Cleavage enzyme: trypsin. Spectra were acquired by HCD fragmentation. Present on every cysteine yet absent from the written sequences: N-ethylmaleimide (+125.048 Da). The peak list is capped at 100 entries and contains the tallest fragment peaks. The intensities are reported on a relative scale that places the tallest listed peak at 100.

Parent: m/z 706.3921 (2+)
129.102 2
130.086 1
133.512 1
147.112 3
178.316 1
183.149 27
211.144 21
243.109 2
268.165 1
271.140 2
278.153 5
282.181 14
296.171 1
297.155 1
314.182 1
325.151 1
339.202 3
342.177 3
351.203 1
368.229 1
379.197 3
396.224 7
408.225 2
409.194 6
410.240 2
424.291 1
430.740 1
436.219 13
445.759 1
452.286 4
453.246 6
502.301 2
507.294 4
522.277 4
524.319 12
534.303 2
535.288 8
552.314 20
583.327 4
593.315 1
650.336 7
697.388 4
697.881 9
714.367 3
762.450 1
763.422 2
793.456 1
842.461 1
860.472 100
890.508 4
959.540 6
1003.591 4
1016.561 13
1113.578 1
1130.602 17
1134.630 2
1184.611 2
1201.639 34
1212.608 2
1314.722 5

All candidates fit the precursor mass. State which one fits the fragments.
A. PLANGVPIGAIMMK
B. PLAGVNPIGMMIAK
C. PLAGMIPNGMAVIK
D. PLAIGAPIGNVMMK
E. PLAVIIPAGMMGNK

A, that is, PLANGVPIGAIMMK. How many b and y ions match? 23 for A, 14 for B, 8 for C, 11 for D and 6 for E.

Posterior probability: 0.99
Peak annotations:
* 129.102 = y1-18
* 130.086 = y1-17
* 147.112 = y1
* 183.149 = a2
* 211.144 = b2
* 243.109 = int(ANG)
* 268.165 = int(PIG)
* 271.140 = int(NGV)
* 278.153 = y2
* 282.181 = b3
* 339.202 = int(PIGA)
* 342.177 = int(ANGV)
* 368.229 = a4
* 379.197 = b4-17
* 396.224 = b4
* 409.194 = y3
* 430.740 = y8^2
* 436.219 = b5-17
* 452.286 = int(PIGAI)
* 453.246 = b5
* 522.277 = y4
* 524.319 = a6
* 534.303 = b6-18
* 535.288 = b6-17
* 552.314 = b6
* 583.327 = int(PIGAIM)
* 593.315 = y5
* 650.336 = y6
* 697.388 = precursor-18^2
* 697.881 = precursor-17^2
* 762.450 = b8
* 763.422 = y7
* 860.472 = y8
* 890.508 = b10
* 959.540 = y9
* 1003.591 = b11
* 1016.561 = y10
* 1113.578 = y11-17
* 1130.602 = y11
* 1134.630 = b12
* 1184.611 = y12-17
* 1201.639 = y12
* 1314.722 = y13